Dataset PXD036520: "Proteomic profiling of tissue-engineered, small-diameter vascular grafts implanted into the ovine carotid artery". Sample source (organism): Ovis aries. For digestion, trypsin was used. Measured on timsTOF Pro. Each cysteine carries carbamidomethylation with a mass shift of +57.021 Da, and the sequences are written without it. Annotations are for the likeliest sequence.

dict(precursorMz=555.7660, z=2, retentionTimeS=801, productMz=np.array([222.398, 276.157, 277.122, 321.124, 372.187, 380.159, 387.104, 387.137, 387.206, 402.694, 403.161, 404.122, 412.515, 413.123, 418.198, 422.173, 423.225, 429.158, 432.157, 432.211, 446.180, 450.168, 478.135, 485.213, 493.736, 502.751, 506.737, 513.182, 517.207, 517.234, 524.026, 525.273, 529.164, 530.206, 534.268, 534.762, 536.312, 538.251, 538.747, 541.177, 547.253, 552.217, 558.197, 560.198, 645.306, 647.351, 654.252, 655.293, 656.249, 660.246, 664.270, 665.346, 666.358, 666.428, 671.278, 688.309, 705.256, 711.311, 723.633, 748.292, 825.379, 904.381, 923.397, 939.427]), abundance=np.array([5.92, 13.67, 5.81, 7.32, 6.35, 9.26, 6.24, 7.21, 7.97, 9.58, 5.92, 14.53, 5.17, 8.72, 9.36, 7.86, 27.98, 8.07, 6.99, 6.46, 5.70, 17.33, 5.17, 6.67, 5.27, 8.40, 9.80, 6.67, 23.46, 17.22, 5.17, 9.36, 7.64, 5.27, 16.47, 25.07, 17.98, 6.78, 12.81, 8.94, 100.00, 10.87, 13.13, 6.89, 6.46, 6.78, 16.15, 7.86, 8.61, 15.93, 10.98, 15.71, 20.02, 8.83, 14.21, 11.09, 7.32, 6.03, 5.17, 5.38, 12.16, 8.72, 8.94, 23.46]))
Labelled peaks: 547.253 (parent-NH3 2+); 423.225 (y(3)); 517.207 (internal-NCEL); 939.427 (y(7)); 536.312 (y(4)); 665.346 (y(5)); 404.122 (internal-NCE); 671.278 (b(5)-NH3); 276.157 (y(2)); 558.197 (b(4)-NH3); 825.379 (y(6)); 688.309 (b(5)); 418.198 (b(6) 2+); 429.158 (b(3)-NH3); 647.351 (y(5)-H2O); 446.180 (b(3))
Proposed peptide: K[Carbamyl]NCELFEK (65%); alternatively [Carbamyl]-KNCELFEK (25%)
The doubt is over which residue is modified.